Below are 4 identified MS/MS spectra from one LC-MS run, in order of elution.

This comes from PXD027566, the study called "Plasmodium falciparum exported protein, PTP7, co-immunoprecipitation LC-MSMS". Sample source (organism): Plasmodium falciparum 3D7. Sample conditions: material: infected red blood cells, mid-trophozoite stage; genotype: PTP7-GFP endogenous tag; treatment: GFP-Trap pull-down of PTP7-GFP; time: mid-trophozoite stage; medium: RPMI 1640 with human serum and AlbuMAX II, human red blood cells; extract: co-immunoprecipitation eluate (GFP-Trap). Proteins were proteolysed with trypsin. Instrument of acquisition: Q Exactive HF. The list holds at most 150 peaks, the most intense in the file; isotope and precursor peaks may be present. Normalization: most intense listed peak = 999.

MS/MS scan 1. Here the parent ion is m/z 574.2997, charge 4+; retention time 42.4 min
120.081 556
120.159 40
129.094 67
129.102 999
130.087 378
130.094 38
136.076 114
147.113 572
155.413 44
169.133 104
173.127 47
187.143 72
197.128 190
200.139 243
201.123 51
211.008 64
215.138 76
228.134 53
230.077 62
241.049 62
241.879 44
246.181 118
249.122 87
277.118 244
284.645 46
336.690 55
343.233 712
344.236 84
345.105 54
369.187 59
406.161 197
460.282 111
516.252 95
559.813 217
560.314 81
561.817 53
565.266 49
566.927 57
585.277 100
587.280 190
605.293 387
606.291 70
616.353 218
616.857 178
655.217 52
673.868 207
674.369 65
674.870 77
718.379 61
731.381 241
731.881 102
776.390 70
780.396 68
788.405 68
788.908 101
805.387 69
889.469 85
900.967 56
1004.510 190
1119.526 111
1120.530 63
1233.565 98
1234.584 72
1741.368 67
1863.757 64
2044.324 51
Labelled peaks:
147.113  y1
246.181  y2
343.233  y3
559.813  y9²⁺
616.353  y10²⁺
673.868  y11²⁺
731.381  y12²⁺
788.405  y13²⁺
200.139  b2
605.293  b5
718.379  b6
129.102  y1-H2O
130.087  y1-NH3
587.280  b5-H2O
169.133  internal PV-CO
187.143  internal TL-CO
197.128  internal PV
215.138  internal TL
228.134  internal LN
230.077  internal ND
249.122  internal FE-CO
277.118  internal FE
345.105  internal NDD
406.161  internal FEE
120.081  imm. F
344.236  y3+i
560.314  y9²⁺+i
606.291  b5+i
616.857  y10²⁺+i
674.369  y11²⁺+i
674.870  y11²⁺+2i
731.881  y12²⁺+i
788.908  y13²⁺+i
Best candidate: AKFEELNDDLFRETLEPVK with an M+1 precursor
Probability: 0.99

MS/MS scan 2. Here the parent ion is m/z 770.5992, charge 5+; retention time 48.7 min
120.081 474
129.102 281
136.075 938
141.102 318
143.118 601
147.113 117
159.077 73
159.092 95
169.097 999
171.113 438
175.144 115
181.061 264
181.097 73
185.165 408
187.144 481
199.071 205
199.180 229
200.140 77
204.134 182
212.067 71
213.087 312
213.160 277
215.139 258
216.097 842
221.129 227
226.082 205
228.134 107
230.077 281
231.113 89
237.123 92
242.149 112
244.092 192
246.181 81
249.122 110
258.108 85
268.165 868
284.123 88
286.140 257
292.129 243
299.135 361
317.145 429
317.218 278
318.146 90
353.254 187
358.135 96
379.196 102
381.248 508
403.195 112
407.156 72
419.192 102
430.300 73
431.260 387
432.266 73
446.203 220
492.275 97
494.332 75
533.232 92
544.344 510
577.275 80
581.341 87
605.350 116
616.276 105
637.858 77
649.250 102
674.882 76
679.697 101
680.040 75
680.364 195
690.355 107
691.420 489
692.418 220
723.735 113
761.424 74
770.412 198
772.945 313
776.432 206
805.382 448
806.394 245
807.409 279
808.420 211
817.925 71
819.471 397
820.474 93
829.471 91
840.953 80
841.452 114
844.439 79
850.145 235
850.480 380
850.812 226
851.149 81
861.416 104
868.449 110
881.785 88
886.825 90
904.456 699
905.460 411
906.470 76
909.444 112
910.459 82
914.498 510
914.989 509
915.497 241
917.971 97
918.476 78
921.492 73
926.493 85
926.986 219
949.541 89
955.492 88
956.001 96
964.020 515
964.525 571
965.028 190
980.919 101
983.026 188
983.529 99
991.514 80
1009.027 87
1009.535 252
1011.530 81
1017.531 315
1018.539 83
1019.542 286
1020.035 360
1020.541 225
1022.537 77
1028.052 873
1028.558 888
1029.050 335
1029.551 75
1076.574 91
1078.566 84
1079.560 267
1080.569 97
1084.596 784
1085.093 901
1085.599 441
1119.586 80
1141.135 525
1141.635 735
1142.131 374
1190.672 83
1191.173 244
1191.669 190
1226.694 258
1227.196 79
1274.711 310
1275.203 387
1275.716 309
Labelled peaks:
147.113  y1
204.134  y2
317.218  y3
430.300  y4
605.350  y11²⁺
776.432  y14²⁺
840.953  y15²⁺
964.020  y17²⁺
1028.052  y18²⁺
1084.596  y19²⁺
1141.135  y20²⁺
1190.672  y21²⁺
1274.711  y23²⁺
850.145  y23³⁺
216.097  b2
317.145  b3
129.102  y1-H2O
674.882  y12-NH3²⁺
1019.542  y18-NH3²⁺
199.071  b2-NH3
299.135  b3-H2O
446.203  b4-H2O
533.232  b5-H2O
268.165  internal PAV
358.135  internal QDN
381.248  internal PAVL
407.156  internal YQD
494.332  internal PAVLI
120.081  imm. F
136.075  imm. Y
318.146  b3+i
841.452  y15²⁺+i
850.480  y23³⁺+i
850.812  y23³⁺+2i
851.149  y23³⁺+3i
964.525  y17²⁺+i
965.028  y17²⁺+2i
1020.035  y18-NH3²⁺+i
1020.541  y18-NH3²⁺+2i
1028.558  y18²⁺+i
1085.093  y19²⁺+i
1085.599  y19²⁺+2i
1141.635  y20²⁺+i
1142.131  y20²⁺+2i
1191.173  y21²⁺+i
1191.669  y21²⁺+2i
1275.203  y23²⁺+i
Best candidate: SQTFSTYQDNQPAVLIQVFEGERALTKDNHLLGK with an M+1 precursor
Probability: 0.85

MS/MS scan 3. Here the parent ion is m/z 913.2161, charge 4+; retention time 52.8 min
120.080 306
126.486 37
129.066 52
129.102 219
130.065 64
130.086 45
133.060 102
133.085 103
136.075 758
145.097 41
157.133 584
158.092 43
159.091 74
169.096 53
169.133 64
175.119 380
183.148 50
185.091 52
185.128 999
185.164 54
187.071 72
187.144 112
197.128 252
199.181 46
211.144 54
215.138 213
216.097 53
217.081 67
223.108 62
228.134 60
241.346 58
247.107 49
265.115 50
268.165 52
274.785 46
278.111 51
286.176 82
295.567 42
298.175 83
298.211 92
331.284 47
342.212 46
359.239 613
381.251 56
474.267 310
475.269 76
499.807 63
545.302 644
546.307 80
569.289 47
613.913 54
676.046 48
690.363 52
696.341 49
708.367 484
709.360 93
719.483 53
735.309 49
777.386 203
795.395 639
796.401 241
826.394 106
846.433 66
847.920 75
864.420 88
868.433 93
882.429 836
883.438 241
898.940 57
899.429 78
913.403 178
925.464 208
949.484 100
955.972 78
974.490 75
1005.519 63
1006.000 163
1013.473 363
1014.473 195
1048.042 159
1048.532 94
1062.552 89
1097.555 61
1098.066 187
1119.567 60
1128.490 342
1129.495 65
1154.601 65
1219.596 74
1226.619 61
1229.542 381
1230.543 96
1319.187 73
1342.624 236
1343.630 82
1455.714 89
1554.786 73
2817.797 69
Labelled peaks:
175.119  y1
359.239  y3
474.267  y4
545.302  y5
708.367  y6
795.395  y7
882.429  y8
1013.473  y9
1128.490  y10
1229.542  y11
1342.624  y12
1455.714  y13
1554.786  y14
185.128  b2
298.211  b3
974.490  b17²⁺
1048.042  b18²⁺
1097.555  b19²⁺
158.092  y1-NH3
342.212  y3-NH3
690.363  y6-H2O
777.386  y7-H2O
864.420  y8-H2O
1219.596  y21-NH3²⁺
381.251  b4-H2O
847.920  b15-NH3²⁺
157.133  a2
187.071  internal AD
187.144  internal LT-CO
197.128  internal LT-H2O
215.138  internal LT
217.081  internal TD
268.165  internal ALT-H2O
286.176  internal ALT
120.080  imm. F
136.075  imm. Y
475.269  y4+i
546.307  y5+i
796.401  y7+i
883.438  y8+i
1014.473  y9+i
1098.066  b19²⁺+i
1129.495  y10+i
1230.543  y11+i
1343.630  y12+i
Best candidate: IALTTAEYLAFEKEMHVFVILTDMSSYADALR with an M+1 precursor
Probability: 0.99

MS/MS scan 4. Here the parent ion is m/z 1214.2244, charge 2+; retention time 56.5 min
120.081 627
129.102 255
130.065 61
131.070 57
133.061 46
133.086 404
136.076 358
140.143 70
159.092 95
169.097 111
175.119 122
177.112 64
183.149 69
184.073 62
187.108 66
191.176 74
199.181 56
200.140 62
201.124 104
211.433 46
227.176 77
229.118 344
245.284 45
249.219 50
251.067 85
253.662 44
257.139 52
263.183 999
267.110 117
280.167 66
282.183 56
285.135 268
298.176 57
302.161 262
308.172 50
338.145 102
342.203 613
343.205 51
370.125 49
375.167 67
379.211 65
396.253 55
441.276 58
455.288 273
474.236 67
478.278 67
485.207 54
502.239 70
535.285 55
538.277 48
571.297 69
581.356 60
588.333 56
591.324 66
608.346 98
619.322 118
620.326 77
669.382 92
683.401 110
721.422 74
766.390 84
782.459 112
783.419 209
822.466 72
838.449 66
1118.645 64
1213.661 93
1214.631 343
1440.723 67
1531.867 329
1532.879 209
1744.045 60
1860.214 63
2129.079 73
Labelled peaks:
608.346  y6
721.422  y7
822.466  y8
1531.867  y15
1744.045  y17
229.118  b2
342.203  b3
455.288  b4
683.401  b6
782.459  b7
129.102  y1-H2O
591.324  y6-NH3
201.124  a2
280.167  internal PLS-H2O
298.176  internal PLS
120.081  imm. F
343.205  b3+i
1532.879  y15+i
Best candidate: DLLLLDVIPLSLGIETLGGVFTK with an M+1 precursor
Probability: 0.85